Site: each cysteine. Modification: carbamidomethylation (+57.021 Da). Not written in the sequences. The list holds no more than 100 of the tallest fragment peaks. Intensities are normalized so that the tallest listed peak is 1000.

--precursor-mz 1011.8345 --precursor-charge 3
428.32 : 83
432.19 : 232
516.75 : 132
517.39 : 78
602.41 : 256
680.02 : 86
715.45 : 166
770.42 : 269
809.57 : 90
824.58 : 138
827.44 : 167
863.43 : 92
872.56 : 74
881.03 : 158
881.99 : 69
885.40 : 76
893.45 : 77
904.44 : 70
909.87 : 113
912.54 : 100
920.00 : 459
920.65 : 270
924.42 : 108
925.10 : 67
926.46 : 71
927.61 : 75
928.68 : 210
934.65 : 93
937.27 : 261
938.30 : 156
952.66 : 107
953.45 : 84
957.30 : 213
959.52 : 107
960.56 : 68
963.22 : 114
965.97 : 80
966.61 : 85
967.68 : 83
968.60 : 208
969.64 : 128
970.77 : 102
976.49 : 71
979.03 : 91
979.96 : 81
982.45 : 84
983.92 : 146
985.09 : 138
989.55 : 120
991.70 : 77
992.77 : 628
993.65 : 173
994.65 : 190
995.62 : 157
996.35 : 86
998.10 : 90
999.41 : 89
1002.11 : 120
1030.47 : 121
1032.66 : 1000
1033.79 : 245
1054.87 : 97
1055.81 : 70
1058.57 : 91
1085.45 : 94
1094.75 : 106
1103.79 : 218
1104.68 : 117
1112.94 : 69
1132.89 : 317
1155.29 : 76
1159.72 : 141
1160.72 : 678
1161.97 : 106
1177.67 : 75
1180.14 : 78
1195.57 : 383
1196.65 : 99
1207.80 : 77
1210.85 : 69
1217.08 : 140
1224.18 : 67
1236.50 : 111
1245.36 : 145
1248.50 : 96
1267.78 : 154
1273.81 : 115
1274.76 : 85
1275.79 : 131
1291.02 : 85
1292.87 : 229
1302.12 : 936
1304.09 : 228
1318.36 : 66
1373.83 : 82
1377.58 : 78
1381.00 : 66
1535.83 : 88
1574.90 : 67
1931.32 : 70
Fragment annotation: 602.41 (y6) | 715.45 (y7) | 1032.66 (y10) | 1103.79 (y11) | 1160.72 (y12) | 1273.81 (y13) | 863.43 (y18 2+) | 920.00 (y19 2+) | 999.41 (y21 2+) | 1132.89 (y24 2+) | 428.32 (b5) | 770.42 (b9) | 827.44 (b10) | 924.42 (b11) | 1195.57 (b14) | 824.58 (b19 2+) | 881.03 (b20 2+) | 965.97 (b22 2+) | 1245.36 (b28 2+) | 1302.12 (b29 2+) | 1177.67 (b14-H2O) | 928.68 (b21-H2O 2+) | 992.77 (b23-H2O 2+) | 1207.80 (b27-H2O 2+) | 1292.87 (b29-H2O 2+) | 432.19 (y4 or y8 2+) | 1033.79 (y10 isotope) | 1104.68 (y11 isotope) | 1196.65 (b14 isotope) | 1274.76 (y13 isotope)
Putative peptide: GPSGEP[Oxidation]GTAGPP[Oxidation]GTP[Oxidation]GPQGILGAP[Oxidation]GFLGLP[Oxidation]GSR, probability 35% or another sequence or form, probability 65%

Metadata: The sample originates from Sus scrofa domesticus. Experimental condition: material: decellularized breast fatty tissue extracellular matrix. Peptides were generated by digestion with trypsin. Data acquired on LTQ Orbitrap Elite. MS2 resolution: low (0.5 m/z tolerance).